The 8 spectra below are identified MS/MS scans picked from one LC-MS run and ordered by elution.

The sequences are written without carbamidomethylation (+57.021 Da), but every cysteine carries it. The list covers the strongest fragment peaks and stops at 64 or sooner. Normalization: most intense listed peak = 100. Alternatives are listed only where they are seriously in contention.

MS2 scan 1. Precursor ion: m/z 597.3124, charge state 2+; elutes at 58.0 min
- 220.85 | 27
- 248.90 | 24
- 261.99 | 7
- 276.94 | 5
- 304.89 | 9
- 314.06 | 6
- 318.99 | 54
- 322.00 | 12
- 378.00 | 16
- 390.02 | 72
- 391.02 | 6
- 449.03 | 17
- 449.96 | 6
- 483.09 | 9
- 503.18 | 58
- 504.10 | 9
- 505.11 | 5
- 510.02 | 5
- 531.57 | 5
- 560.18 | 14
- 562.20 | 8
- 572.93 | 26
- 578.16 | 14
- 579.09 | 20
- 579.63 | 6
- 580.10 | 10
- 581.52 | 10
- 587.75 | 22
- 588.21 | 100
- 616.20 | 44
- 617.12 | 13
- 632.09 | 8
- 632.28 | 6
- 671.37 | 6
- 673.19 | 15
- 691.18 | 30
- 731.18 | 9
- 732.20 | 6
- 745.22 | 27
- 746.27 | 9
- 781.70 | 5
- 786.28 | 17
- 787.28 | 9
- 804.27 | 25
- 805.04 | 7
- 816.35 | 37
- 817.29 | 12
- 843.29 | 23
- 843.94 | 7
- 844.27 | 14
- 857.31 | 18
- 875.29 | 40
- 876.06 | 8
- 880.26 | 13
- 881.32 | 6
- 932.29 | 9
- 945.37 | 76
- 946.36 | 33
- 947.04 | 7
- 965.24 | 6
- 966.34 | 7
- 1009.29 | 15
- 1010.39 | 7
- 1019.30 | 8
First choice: TFEAEILAGSR, probability 99%
Chemical formula: C52H84N14O18
Monoisotopic mass: 1192.6088 Da
Precursor mass error: +1.2 ppm
Explained intensity: 73%
Order taken from the database: T1-F2
Assigned peaks: a(2) at 220.85, b(2) at 248.90, y(2) at 261.99, y(3) at 318.99, b(3) at 378.00, y(4) at 390.02, y(4) 13C at 391.02, b(4) at 449.03, b(4) 13C at 449.96, y(5) at 503.18, y(5) 13C at 504.10, b(5)-H2O at 560.18, b(5) at 578.16, precursor-H2O 2+ at 588.21, y(6) at 616.20, y(6) 13C at 617.12, b(6)-H2O at 673.19, b(6) at 691.18, y(7) at 745.22, y(7) 13C at 746.27, b(7)-H2O at 786.28, b(7)-H2O 13C at 787.28, b(7) at 804.27, y(8) at 816.35, y(8) 13C at 817.29, b(8)-H2O at 857.31, b(8) at 875.29, b(9) at 932.29, y(9) at 945.37, y(9) 13C at 946.36, b(10) at 1019.30

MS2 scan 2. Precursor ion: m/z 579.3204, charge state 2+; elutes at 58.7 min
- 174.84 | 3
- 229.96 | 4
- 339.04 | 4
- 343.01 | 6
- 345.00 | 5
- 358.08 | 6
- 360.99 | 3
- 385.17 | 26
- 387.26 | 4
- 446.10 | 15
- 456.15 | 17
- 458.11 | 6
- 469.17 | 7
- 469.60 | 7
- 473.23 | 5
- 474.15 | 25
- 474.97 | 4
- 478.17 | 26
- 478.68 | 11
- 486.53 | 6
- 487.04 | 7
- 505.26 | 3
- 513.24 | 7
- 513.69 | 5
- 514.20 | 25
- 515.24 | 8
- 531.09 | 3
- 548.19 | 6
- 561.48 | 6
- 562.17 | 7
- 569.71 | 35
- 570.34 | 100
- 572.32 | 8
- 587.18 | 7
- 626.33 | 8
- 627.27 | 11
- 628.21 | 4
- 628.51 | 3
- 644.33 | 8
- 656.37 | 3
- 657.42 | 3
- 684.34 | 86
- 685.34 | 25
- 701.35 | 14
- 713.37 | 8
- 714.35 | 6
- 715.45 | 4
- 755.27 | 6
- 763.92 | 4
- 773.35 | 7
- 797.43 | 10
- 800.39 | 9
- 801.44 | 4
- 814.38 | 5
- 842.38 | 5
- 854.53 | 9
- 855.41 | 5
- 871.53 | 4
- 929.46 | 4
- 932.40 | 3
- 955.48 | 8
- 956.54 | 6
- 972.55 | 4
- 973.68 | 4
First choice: MATGIGLEPLR, probability 99%
Chemical formula: C50H88N14O15S
Monoisotopic mass: 1156.6274 Da
Precursor mass error: -1.0 ppm
Explained intensity: 64%
Order taken from the database: P9-R11
Assigned peaks: b(4)-H2O at 343.01, b(4) at 360.99, y(3) at 385.17, b(5)-H2O at 456.15, b(5) at 474.15, b(5) 13C at 474.97, y(9) 2+ at 478.17, b(6)-H2O at 513.24, y(10) 2+ at 513.69, y(4) at 514.20, y(4) 13C at 515.24, precursor-H2O 2+ at 570.34, b(7)-H2O at 626.33, y(5) at 627.27, y(5) 13C at 628.21, b(7) at 644.33, y(6) at 684.34, y(6) 13C at 685.34, b(8)-H2O at 755.27, b(8) at 773.35, y(7) at 797.43, a(9) at 842.38, y(8) at 854.53, y(8) 13C at 855.41, y(9) at 955.48, y(9) 13C at 956.54

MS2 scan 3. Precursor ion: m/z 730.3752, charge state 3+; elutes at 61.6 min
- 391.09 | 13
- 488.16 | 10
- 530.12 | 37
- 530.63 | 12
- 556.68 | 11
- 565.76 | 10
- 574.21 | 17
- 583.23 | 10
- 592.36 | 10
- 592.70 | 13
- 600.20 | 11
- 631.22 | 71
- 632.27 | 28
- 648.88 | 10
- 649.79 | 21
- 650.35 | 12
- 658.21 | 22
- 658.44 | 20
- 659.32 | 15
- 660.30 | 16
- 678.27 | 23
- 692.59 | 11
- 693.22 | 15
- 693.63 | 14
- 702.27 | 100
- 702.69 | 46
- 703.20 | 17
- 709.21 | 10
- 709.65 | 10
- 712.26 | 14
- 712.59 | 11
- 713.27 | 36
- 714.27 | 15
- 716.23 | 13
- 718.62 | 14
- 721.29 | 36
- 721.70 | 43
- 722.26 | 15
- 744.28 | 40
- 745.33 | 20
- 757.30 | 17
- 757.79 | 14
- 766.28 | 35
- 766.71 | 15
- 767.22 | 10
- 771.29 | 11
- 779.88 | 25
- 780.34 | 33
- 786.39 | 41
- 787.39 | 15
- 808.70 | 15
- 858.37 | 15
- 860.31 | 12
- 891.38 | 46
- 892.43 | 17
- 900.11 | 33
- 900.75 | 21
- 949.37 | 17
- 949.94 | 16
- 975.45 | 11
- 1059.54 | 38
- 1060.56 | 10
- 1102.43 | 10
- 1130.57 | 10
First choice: YKVPAVQPSCPAFIGVNADR, probability 99%
Chemical formula: C98H153N27O28S
Monoisotopic mass: 2188.1099 Da
Precursor mass error: -2.8 ppm
Explained intensity: 50%
Order taken from the database: Y1-K2, A5-V6, P8-C10, P11-A12, N17-R20
Assigned peaks: b(3) at 391.09, b(4) at 488.16, y(10) 2+ at 530.12, b(10) 2+ at 565.76, y(5) at 574.21, y(6) at 631.22, y(6) 13C at 632.27, b(12) 2+ at 649.79, y(13) 2+ at 702.27, y(7) at 744.28, y(7) 13C at 745.33, y(14) 2+ at 766.28, b(14) 2+ at 780.34, b(7) at 786.39, b(7) 13C at 787.39, b(16) 2+ at 858.37, y(8) at 891.38, y(8) 13C at 892.43, y(17) 2+ at 900.11, y(18) 2+ at 949.37, y(10) at 1059.54, y(10) 13C at 1060.56, b(10) at 1130.57

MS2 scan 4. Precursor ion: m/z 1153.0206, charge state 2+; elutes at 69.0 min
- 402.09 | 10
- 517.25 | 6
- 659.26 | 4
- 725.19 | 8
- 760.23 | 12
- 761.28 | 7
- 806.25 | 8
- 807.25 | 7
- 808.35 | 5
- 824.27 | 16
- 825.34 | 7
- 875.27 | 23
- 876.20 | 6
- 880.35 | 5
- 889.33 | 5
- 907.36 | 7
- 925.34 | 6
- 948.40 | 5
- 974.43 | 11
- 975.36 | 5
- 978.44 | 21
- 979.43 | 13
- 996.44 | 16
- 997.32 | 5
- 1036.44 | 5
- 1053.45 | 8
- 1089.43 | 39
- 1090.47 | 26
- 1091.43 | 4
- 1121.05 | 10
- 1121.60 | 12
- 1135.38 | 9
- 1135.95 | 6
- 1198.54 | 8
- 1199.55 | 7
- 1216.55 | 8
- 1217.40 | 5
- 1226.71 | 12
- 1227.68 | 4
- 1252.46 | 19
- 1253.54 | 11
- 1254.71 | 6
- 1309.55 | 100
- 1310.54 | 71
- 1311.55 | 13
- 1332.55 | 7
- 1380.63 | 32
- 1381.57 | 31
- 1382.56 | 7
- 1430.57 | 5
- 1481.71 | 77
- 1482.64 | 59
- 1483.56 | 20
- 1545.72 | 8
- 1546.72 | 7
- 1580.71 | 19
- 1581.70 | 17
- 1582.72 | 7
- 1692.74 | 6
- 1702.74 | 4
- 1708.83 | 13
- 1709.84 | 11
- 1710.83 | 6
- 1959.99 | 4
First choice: AGAFSYQVTAGYDVDNEDGAVR, probability 99%
Chemical formula: C99H145N27O37
Monoisotopic mass: 2304.0295 Da
Precursor mass error: -1.2 ppm
Explained intensity: 80%
Order taken from the database: A1-Y6, N16-E17, G19-R22
Assigned peaks: y(4) at 402.09, y(5) at 517.25, b(7) at 725.19, y(7) at 760.23, y(7) 13C at 761.28, b(8)-H2O at 806.25, b(8) at 824.27, b(8) 13C at 825.34, y(8) at 875.27, y(8) 13C at 876.20, b(9)-H2O at 907.36, b(9) at 925.34, y(9) at 974.43, y(9) 13C at 975.36, b(10)-H2O at 978.44, b(10) at 996.44, b(10) 13C at 997.32, b(11)-NH3 at 1036.44, b(11) at 1053.45, y(10) at 1089.43, y(10) 13C at 1090.47, b(12)-H2O at 1198.54, b(12) at 1216.55, b(12) 13C at 1217.40, y(11) at 1252.46, y(11) 13C at 1253.54, y(12) at 1309.55, y(12) 13C at 1310.54, y(13) at 1380.63, y(13) 13C at 1381.57, b(14) at 1430.57, y(14) at 1481.71, y(14) 13C at 1482.64, b(15) at 1545.72, b(15) 13C at 1546.72, y(15) at 1580.71, y(15) 13C at 1581.70, y(16) at 1708.83, y(16) 13C at 1709.84

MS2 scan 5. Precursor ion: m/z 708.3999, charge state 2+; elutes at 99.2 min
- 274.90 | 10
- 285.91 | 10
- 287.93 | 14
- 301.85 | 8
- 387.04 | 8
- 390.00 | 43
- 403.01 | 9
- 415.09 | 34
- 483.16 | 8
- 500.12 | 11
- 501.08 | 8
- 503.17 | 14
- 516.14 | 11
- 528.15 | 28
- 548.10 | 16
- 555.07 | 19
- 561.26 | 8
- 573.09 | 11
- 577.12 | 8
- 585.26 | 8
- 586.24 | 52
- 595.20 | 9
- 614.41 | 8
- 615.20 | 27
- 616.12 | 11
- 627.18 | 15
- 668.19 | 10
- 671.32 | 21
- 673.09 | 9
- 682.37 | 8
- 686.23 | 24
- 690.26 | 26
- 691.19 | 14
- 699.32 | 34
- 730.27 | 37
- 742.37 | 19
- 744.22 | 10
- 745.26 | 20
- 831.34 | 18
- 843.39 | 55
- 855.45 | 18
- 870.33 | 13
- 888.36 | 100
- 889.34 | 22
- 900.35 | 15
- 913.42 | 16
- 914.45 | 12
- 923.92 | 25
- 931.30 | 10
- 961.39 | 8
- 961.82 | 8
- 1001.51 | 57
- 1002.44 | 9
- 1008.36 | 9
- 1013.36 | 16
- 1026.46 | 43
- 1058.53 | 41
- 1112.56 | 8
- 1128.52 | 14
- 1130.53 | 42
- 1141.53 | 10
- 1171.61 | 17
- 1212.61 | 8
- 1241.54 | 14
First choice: MIIGIGSDLIDIR, probability 99%
Chemical formula: C62H110N16O19S
Monoisotopic mass: 1414.7854 Da
Precursor mass error: -0.1 ppm
Explained intensity: 42%
Order taken from the database: M1-I2, D8-L9
Assigned peaks: a(4) at 387.04, y(3) at 403.01, b(4) at 415.09, y(4) at 516.14, b(5) at 528.15, b(6) at 585.26, y(11) 2+ at 586.24, precursor-H2O 2+ at 699.32, y(6) at 744.22, y(7) at 831.34, y(8)-H2O at 870.33, y(8) at 888.36, y(8) 13C at 889.34, b(9) at 900.35, y(9) at 1001.51, y(9) 13C at 1002.44, b(10) at 1013.36, y(10) at 1058.53, b(11) at 1128.52, y(11) at 1171.61, b(12) at 1241.54

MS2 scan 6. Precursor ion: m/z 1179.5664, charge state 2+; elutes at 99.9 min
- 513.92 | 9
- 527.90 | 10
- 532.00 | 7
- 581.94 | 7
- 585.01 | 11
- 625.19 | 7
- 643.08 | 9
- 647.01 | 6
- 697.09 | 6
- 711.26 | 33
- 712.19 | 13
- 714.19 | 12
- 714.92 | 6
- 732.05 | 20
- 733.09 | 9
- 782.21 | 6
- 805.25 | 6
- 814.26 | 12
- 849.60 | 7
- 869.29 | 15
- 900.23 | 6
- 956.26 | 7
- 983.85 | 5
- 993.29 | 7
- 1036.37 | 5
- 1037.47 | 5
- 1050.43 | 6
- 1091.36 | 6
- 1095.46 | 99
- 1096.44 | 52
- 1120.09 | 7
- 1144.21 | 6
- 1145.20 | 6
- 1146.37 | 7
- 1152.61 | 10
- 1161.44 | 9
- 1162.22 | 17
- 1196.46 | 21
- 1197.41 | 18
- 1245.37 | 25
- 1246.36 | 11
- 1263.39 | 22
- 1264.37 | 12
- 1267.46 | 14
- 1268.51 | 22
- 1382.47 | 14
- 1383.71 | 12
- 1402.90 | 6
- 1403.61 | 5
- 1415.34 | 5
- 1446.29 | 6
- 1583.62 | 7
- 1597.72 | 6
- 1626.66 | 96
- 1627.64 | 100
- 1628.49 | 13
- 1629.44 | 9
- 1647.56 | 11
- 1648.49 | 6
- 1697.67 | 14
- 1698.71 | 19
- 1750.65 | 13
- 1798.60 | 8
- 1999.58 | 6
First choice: EEDWTAPFDATPESAPAAILAR, probability 99%
Chemical formula: C105H156N26O36
Monoisotopic mass: 2357.1176 Da
Precursor mass error: +0.3 ppm
Explained intensity: 74%
Order taken from the database: P7-F8, P12-E13, P16-I19, L20-R22
Assigned peaks: a(4) at 532.00, y(13)-H2O 2+ at 625.19, b(5)-H2O at 643.08, y(7) at 711.26, y(7) 13C at 712.19, b(6)-H2O at 714.19, b(6) at 732.05, b(6) 13C at 733.09, y(8) at 782.21, y(16) 2+ at 814.26, y(9) at 869.29, y(18) 2+ at 900.23, y(19)-H2O 2+ at 983.85, y(19) 2+ at 993.29, y(20) 2+ at 1050.43, b(9) at 1091.36, y(11) at 1095.46, y(11) 13C at 1096.44, b(10)-H2O at 1144.21, b(10) at 1162.22, y(12) at 1196.46, y(12) 13C at 1197.41, b(11)-H2O at 1245.37, b(11)-H2O 13C at 1246.36, b(11) at 1263.39, b(11) 13C at 1264.37, y(13) at 1267.46, y(14) at 1382.47, y(16) at 1626.66, y(16) 13C at 1627.64, b(15) at 1647.56, b(15) 13C at 1648.49, y(17) at 1697.67, y(18) at 1798.60, b(19) at 1999.58

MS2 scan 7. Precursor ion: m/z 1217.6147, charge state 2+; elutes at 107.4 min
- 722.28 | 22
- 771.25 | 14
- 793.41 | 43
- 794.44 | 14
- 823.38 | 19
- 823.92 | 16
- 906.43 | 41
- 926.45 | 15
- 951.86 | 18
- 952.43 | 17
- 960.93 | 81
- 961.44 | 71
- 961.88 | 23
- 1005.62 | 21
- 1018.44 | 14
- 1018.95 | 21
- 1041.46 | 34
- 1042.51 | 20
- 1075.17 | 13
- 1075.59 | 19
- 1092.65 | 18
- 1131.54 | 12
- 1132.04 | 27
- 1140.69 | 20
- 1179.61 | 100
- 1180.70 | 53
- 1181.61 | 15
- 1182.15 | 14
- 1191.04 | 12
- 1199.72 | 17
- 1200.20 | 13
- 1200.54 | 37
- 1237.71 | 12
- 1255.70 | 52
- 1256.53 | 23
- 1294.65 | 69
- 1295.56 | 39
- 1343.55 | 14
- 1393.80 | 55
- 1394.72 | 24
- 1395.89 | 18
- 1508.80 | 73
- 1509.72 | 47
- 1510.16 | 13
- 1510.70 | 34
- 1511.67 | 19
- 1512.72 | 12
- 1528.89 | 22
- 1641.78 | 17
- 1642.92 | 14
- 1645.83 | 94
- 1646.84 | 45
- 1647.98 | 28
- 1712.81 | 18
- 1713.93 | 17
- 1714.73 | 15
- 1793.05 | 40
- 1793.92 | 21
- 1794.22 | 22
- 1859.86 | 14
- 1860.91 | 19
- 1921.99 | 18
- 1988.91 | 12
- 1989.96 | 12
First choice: ATLIDGAFHDVDSSVLAFEIASR, probability 99%
Chemical formula: C108H168N28O36
Monoisotopic mass: 2433.2176 Da
Precursor mass error: -1.1 ppm
Explained intensity: 71%
Order taken from the database: G6-A7, I20-R23
Assigned peaks: y(6) at 722.28, y(7) at 793.41, y(7) 13C at 794.44, y(15) 2+ at 823.38, y(8) at 906.43, b(9) at 926.45, y(18) 2+ at 960.93, y(9) at 1005.62, y(19) 2+ at 1018.95, b(10) at 1041.46, b(10) 13C at 1042.51, y(20) 2+ at 1075.17, y(10) at 1092.65, y(21) 2+ at 1132.04, b(11) at 1140.69, y(11) at 1179.61, y(11) 13C at 1180.70, y(22) 2+ at 1182.15, b(12) at 1255.70, b(12) 13C at 1256.53, y(12) at 1294.65, y(12) 13C at 1295.56, y(13) at 1393.80, y(13) 13C at 1394.72, y(14) at 1508.80, y(14) 13C at 1509.72, b(16) at 1641.78, b(16) 13C at 1642.92, y(15) at 1645.83, y(15) 13C at 1646.84, b(17) at 1712.81, b(17) 13C at 1713.93, y(16) at 1793.05, y(16) 13C at 1793.92, b(18) at 1859.86, b(18) 13C at 1860.91, b(19) at 1988.91, b(19) 13C at 1989.96

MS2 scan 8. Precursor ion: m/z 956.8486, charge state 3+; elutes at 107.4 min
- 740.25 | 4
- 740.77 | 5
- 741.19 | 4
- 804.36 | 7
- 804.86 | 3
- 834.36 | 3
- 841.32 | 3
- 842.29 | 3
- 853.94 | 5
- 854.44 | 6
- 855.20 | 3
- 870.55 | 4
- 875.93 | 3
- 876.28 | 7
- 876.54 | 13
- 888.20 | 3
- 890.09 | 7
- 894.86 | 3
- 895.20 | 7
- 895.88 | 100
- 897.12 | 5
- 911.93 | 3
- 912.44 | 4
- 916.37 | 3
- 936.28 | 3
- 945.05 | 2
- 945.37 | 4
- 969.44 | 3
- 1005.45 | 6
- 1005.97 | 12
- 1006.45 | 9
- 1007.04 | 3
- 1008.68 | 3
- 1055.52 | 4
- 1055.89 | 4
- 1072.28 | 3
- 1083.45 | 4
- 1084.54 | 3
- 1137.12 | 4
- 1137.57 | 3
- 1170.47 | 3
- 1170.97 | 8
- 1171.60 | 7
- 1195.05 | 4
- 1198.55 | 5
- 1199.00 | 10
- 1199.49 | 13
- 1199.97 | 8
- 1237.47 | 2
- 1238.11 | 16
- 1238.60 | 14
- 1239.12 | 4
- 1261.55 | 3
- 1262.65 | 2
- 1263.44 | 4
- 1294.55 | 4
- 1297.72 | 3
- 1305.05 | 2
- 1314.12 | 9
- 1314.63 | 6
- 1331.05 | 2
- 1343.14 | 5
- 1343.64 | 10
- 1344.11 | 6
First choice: LAPISDYVTSDVKPWLNDPAIIEAIK, probability 90%
Chemical formula: C133H210N30O40
Monoisotopic mass: 2867.5321 Da
Precursor mass error: -2.8 ppm
Explained intensity: 31%
Order taken from the database: L1-A2, P3-I4, S5-V8, T9-V12, K13-K26
Assigned peaks: y(24) 3+ at 895.88, y(18) 2+ at 1005.97, y(22) 2+ at 1238.11, b(12) at 1261.55, b(12) 13C at 1262.65

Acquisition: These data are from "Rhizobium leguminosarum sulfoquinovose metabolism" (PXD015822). The sample originates from Rhizobium cf. leguminosarum. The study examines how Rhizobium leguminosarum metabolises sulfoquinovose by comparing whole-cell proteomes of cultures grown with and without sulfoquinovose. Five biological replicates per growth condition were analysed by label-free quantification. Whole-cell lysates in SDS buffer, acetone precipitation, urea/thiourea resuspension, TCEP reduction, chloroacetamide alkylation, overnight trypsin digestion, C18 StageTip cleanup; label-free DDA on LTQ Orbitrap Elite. Sample conditions: material: whole cell lysate; treatment: sulfoquinovose. Proteins were digested with trypsin. Spectra from LTQ Orbitrap Elite, fragmentation method CID. Fragment tolerance: 0.5 m/z.